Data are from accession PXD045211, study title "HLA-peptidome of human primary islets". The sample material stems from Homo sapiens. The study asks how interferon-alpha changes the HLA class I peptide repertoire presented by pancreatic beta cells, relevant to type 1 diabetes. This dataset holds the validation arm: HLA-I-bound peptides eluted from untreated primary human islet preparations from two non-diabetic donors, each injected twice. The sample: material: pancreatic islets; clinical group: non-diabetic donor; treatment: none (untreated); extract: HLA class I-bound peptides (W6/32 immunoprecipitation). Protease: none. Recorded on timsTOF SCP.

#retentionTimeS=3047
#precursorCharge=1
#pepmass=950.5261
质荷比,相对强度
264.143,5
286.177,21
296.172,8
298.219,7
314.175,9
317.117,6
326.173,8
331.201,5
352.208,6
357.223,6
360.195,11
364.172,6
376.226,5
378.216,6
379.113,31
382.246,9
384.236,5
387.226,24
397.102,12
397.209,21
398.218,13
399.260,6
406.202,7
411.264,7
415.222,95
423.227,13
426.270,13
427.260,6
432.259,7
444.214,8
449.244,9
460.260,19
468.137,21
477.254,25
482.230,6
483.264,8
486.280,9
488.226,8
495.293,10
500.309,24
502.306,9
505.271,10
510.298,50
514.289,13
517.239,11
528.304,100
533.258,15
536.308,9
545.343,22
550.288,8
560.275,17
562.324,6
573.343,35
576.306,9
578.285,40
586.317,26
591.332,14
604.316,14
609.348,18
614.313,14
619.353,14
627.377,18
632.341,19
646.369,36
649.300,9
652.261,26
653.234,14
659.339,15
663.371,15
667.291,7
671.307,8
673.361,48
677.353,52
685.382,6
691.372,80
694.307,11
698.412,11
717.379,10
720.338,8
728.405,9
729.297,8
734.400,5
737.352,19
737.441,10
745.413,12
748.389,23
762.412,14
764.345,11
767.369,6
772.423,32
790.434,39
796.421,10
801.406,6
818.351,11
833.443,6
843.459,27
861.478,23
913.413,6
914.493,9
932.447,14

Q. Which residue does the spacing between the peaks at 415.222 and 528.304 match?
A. Difference 113.082, in line with leucine or isoleucine (L/I) (residue mass 113.084).

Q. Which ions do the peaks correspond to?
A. b(3) at 286.18; internal-LAE at 314.18; internal-IYV at 376.23; a(4) at 387.23; b(4)-H2O at 397.21; internal-EIY at 406.20; b(4) at 415.22; y(4) at 423.23; internal-LAEI at 427.26; a(5) at 500.31; internal-EIYV at 505.27; b(5)-H2O at 510.30; b(5) at 528.30; y(5) at 536.31; a(6) at 663.37; b(6)-H2O at 673.36; b(6) at 691.37; b(7)-H2O at 772.42; b(7) at 790.43; b(8)-H2O at 843.46; b(8) at 861.48

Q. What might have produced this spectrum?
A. TLAEIYVAA
Confidence: 0.99
Next best: n/a

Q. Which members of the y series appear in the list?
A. y4 and y5.

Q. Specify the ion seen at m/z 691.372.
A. At m/z 691.372: b(6), corresponding to the first 6 residues (TLAEIY), charge 1+.

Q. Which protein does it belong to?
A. Sterol regulatory element-binding protein 1 (SREBF1, P36956), residues 714 to 722.